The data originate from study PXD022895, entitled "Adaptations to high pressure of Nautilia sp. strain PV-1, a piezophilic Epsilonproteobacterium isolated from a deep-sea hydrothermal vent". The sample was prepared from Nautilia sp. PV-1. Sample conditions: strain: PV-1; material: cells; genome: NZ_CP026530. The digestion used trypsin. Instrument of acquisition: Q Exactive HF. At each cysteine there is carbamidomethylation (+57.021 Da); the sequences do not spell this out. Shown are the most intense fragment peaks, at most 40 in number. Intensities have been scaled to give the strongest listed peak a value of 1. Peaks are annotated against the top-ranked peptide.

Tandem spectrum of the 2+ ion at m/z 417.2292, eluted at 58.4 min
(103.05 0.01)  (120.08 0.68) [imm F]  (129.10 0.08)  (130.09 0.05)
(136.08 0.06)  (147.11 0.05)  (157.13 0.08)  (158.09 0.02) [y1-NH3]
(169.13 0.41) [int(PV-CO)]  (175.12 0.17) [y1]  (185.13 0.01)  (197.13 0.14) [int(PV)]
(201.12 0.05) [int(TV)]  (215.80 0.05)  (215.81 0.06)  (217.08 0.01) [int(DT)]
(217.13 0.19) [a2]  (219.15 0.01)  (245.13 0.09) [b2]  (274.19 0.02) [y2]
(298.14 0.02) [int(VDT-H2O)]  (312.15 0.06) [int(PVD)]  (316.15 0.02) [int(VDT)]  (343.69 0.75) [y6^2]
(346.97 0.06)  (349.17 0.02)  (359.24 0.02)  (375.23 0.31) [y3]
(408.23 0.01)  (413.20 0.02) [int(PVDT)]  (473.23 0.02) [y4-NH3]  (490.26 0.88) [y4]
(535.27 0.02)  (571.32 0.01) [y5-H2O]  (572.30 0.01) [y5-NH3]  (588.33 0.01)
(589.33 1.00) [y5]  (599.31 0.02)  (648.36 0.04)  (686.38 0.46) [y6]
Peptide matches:
- FPVDTVR (99%)
PTMs: none; Mass error: -0.5 ppm; Explained intensity: 89%; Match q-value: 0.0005; Precursor neutral mass: 832.444 Da